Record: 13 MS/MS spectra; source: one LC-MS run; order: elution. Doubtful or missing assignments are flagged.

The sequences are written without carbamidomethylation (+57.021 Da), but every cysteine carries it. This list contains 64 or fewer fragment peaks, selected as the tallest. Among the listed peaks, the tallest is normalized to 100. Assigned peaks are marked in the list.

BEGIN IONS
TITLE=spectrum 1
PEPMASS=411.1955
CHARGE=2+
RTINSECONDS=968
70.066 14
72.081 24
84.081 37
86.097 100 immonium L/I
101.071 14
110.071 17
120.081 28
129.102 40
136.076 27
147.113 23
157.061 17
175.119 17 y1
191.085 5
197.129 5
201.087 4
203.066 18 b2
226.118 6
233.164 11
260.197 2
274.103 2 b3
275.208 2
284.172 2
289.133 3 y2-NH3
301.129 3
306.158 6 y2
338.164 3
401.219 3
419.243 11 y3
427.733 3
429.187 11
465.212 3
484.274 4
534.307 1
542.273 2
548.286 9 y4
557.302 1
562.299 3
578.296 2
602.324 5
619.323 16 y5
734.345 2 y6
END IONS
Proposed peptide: SDAEIMR, 0.95
Elemental formula: C32H56N10O13S
Matched intensity: 36%
Observed mass: 820.376 Da

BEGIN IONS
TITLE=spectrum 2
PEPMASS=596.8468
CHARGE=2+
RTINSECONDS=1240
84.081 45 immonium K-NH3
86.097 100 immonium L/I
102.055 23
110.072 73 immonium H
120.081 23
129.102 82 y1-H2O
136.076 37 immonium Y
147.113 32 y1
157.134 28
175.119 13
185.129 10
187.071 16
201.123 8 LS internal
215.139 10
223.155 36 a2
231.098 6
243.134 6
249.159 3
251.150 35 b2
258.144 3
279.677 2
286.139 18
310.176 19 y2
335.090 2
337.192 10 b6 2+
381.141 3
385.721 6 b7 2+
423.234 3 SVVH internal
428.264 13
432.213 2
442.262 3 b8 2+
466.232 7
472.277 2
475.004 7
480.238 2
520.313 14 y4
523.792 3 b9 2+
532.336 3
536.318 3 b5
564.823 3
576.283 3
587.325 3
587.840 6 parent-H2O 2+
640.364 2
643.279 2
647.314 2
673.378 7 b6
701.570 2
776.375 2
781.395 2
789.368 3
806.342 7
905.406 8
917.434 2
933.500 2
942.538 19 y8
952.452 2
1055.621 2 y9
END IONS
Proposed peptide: HLSVVHPIYK, 0.90
Elemental formula: C57H89N15O13
Matched intensity: 69%
Observed mass: 1191.679 Da

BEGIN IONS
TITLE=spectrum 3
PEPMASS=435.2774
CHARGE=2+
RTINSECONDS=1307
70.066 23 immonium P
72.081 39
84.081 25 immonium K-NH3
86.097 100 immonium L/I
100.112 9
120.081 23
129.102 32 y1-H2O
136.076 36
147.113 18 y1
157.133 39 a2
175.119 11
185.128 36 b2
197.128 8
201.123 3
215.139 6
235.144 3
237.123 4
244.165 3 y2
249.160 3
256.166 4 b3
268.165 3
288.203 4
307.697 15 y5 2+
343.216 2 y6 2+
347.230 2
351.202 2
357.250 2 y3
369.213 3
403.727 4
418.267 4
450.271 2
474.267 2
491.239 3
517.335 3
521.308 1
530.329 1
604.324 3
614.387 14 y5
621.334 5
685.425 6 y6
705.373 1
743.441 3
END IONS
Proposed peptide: ALAKEIPK, 0.45
Observed mass: 868.540 Da

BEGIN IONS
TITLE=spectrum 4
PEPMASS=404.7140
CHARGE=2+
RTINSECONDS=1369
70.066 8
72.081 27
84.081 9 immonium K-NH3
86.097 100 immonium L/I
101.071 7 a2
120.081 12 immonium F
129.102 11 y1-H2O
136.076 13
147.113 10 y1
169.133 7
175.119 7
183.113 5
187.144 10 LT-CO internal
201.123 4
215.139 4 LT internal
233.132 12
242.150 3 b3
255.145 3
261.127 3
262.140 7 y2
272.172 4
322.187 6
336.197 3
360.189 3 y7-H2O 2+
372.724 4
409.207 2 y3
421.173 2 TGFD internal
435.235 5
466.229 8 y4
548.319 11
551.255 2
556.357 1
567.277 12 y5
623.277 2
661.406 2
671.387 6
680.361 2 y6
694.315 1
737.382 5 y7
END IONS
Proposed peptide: AGLTGFDK, 0.99
Elemental formula: C36H57N9O12
Matched intensity: 60%
Observed mass: 807.413 Da

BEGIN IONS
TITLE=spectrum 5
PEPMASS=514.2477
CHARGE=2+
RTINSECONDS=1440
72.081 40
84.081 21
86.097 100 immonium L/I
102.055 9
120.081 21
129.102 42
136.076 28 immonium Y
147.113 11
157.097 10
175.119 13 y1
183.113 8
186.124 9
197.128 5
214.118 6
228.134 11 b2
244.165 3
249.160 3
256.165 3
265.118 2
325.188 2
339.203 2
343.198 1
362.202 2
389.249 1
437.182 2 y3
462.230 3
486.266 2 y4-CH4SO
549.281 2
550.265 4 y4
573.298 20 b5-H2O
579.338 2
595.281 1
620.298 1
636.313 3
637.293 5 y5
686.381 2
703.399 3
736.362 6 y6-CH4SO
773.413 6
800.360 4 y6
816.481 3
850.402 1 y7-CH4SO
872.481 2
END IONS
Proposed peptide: LNYSLM[Oxidation]DR, 0.75
Observed mass: 1026.481 Da

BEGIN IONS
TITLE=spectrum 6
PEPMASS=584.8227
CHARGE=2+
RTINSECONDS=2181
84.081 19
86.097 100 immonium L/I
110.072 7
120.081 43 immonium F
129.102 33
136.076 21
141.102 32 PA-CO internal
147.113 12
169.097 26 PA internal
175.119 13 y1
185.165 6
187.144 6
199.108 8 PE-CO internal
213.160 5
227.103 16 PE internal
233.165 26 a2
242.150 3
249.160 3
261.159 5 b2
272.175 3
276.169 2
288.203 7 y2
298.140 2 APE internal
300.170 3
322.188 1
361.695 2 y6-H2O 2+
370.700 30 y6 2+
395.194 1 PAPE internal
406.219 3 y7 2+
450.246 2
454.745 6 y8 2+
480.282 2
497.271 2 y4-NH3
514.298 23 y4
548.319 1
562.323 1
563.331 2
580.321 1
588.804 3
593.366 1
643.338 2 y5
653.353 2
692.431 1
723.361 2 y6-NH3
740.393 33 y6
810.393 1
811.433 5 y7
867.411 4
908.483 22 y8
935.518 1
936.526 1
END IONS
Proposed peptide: FIPAPEPEIR, 0.95
Elemental formula: C55H85N13O15
Matched intensity: 73%
Observed mass: 1167.631 Da

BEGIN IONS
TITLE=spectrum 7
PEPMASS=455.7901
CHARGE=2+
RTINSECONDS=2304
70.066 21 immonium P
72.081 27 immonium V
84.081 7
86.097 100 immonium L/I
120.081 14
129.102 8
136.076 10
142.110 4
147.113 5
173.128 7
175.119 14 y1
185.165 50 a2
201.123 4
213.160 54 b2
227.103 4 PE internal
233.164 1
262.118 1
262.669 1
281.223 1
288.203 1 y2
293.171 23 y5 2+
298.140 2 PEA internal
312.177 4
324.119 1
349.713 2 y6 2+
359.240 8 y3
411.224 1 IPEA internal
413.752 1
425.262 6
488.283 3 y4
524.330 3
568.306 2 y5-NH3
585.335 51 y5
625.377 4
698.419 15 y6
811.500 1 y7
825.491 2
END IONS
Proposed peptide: VIIPEALR, 0.98
Elemental formula: C42H75N11O11
Matched intensity: 82%
Observed mass: 909.566 Da

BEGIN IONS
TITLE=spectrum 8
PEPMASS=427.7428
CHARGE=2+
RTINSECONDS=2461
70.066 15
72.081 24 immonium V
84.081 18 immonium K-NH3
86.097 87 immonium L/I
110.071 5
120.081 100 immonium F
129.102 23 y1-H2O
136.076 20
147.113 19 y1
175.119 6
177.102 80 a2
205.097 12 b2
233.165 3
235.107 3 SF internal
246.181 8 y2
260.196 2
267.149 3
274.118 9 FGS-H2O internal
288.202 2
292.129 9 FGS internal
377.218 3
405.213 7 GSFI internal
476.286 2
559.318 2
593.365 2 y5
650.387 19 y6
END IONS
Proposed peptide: GFGSFIVK, 0.35 or GFGTFVVK, 0.30
Observed mass: 853.471 Da

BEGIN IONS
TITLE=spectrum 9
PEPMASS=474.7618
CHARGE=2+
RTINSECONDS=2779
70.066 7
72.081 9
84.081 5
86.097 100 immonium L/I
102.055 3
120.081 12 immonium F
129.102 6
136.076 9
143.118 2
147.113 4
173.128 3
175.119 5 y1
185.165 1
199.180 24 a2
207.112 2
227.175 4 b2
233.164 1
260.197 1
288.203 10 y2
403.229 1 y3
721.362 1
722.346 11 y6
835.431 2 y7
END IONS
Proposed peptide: LIFGDDIR, 0.80
Observed mass: 947.509 Da

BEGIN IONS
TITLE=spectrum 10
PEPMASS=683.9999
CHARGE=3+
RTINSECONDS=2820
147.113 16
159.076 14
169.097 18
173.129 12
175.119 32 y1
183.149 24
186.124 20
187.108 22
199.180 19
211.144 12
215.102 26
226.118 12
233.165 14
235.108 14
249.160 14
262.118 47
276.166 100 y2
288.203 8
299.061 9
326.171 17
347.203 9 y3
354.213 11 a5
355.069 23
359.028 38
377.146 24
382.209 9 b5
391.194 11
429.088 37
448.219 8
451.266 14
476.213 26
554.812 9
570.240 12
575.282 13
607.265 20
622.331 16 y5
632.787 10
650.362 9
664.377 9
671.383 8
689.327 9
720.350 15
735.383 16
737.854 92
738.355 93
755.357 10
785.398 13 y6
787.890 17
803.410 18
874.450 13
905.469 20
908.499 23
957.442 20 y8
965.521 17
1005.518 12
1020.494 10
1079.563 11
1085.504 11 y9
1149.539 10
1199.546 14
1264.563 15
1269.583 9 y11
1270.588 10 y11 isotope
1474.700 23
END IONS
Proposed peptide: GGPGLGTIQPSQGDYFQATR, 0.90
Elemental formula: C89H136N26O30
Matched intensity: 19%
Observed mass: 2048.978 Da
Looks chimeric with: TGENGPFNVYLR, charge 2, m/z 683.84; its peaks: b2 159.076, y2 288.203, y3 451.266, y5 664.377, y7 908.499, y8 965.521, y9 1079.563

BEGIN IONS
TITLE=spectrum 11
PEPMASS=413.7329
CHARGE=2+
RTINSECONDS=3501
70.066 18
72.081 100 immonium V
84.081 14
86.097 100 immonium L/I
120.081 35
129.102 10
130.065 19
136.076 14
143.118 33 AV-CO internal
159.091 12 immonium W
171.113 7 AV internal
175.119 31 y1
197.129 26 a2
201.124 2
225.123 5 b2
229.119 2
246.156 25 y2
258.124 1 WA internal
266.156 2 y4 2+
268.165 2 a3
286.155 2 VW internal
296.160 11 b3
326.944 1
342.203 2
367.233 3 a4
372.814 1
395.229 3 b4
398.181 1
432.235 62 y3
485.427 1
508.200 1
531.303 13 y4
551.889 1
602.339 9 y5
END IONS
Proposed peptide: [Gln->pyro-Glu]-QIAVWAR, 0.75
Observed mass: 825.451 Da

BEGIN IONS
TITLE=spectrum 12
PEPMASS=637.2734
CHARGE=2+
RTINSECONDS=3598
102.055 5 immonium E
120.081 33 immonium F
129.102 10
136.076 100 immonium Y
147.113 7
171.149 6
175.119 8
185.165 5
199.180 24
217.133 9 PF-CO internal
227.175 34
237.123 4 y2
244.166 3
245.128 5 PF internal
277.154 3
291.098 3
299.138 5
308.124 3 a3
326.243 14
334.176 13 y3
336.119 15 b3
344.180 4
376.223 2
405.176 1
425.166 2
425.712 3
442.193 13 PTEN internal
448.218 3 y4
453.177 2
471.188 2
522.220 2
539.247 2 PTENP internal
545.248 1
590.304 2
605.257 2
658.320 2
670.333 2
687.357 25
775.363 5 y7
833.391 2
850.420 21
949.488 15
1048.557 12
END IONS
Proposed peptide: GDYYPTENPFA, 0.80
Observed mass: 1272.532 Da
Looks chimeric with: LLVVYPWTQR, charge 2, m/z 637.87; its peaks: y1 175.119, b2 227.175, b3 326.243, y4 590.304, y5 687.357, y6 850.420, y7 949.488, y8 1048.557

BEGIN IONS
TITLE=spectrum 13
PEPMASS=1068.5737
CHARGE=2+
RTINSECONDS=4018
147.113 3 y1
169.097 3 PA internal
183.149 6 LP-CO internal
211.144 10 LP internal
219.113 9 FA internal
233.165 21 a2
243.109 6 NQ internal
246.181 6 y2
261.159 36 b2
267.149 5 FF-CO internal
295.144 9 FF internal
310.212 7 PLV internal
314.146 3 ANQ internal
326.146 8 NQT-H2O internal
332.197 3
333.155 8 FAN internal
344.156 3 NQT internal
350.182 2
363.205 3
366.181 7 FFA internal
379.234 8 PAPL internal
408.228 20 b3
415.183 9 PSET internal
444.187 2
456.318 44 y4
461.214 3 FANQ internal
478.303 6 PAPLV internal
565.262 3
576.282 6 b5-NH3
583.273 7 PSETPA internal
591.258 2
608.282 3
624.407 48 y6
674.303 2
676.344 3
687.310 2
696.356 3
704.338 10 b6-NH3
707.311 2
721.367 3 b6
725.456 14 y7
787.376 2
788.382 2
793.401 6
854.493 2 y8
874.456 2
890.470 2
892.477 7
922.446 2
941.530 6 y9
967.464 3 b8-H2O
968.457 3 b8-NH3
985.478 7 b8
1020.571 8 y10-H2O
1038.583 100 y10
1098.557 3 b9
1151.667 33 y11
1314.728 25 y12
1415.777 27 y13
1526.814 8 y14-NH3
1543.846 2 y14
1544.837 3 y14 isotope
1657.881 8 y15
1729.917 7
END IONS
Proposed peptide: IFFANQTYLPSETPAPLVK, 0.99
Elemental formula: C102H154N22O28
Matched intensity: 90%
Observed mass: 2135.133 Da

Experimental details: Protease: trypsin. Instrument for these spectra: Q Exactive HF.